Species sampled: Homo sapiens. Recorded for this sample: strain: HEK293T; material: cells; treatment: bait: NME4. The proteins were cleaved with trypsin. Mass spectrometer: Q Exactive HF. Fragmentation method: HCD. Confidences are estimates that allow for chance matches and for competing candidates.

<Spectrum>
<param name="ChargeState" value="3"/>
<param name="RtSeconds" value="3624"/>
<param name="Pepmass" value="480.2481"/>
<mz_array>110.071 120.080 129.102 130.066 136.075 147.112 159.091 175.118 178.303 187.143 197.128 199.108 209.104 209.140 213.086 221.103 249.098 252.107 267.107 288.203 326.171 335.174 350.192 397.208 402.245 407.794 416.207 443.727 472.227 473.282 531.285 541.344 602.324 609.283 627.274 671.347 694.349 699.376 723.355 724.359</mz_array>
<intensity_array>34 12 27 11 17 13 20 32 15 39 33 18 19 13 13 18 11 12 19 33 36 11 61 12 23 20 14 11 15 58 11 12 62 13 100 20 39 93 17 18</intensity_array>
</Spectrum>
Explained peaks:
mz,ion
175.118,y1+ +R
402.245,y3+ +VQ
473.282,y4+ +A
602.324,y5+ +E
699.376,y6+ +P
350.192,y6++
197.128,b2+ +(+26.02)-LG
326.171,b3+ +E
627.274,b5+ +WD
397.208,int PEAV
159.091,immonium W
Putative peptide: (+26.02)-LGEWDLPEAVQR [90%]
Calculated mass: 1437.7252 Da; Explained intensity: 50%; Bond coverage: 8 of 11; Protein match: Threonine--tRNA ligase, mitochondrial (TARS2, Q9BW92); Position in protein: 691-702; Protein's organism: Homo sapiens; Precursor neutral mass: 1437.722 Da